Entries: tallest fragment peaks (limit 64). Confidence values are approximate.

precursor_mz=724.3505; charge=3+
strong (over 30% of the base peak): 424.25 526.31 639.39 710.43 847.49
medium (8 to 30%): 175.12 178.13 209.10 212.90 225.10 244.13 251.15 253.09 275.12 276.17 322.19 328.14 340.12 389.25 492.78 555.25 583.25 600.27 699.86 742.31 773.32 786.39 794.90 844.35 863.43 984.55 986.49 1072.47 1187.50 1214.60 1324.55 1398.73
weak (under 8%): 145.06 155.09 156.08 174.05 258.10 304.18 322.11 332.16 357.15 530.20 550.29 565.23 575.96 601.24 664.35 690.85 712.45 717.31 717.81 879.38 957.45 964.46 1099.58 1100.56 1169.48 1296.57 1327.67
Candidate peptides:
1. SGVSDHW[Trp->Kynurenin]ALDDHHALHLTR (confidence 90%)
Modifications: oxidation to kynurenine on W7 | Elemental formula: C93H139N31O30 | Calculated monoisotopic mass: 2170.0304 Da | Mass error: -0.3 ppm | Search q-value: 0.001 | Protein: Methylcrotonoyl-CoA carboxylase beta chain, mitochondrial (MCCC2, Q9HCC0) | Organism: Homo sapiens | Observed mass: 2170.030 Da | Residues the ladder does not order: S1-G2, S4-D5
Fragment ions: 145.06: b2, 175.12: y1, 209.10: int(HA), 225.10: int(DH-CO), 244.13: b3, 251.15: int(LH), 253.09: int(DH), 275.12: int(HH), 276.17: y2, 322.11: int(SDH-H2O), 322.19: int(HAL), 328.14: int(HW[Trp->Kynurenin]), 340.12: int(SDH), 389.25: y3, 424.25: y7^2+, 492.78: y8^2+, 526.31: y4, 530.20: int(SDHW[Trp->Kynurenin]), 550.29: y9^2+, 555.25: a6, 565.23: b6-H2O, 583.25: b6, 639.39: y5, 664.35: y11^2+, 699.86: y12^2+, 710.43: y6, 773.32: b7, 786.39: y13-NH3^2+, 794.90: y13^2+, 844.35: b8, 847.49: y7, 863.43: y14^2+, 957.45: b9, 964.46: y16^2+, 984.55: y8, 1072.47: b10, 1099.58: y9, 1169.48: b11-H2O, 1187.50: b11, 1214.60: y10, 1324.55: b12, 1398.73: y12

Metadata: Origin (species): Homo sapiens. Proteolysis was carried out with trypsin. Mass spectrometer Q Exactive HF, fragmentation HCD.